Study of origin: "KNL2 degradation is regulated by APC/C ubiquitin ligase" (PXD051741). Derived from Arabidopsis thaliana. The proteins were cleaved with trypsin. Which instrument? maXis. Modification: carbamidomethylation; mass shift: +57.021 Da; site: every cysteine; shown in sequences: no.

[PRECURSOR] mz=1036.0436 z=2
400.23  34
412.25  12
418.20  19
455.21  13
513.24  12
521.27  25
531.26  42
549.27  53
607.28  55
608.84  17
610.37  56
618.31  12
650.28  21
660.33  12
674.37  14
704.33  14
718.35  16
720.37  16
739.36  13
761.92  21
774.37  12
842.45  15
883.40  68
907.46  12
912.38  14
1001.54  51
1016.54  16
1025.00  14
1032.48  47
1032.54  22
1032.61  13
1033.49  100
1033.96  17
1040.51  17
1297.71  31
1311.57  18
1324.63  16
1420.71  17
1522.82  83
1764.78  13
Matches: {"SFNSLPQPALLDVASIGADR": "moderate"}
Observed mass: 2070.073 Da
Ion assignments: 418.20 y4, 618.31 y6, 1016.54 y10, 1297.71 y13, 1522.82 y15, 761.92 y15(2+), 549.27 b5, 774.37 b7, 531.26 b5-18, 521.27 a5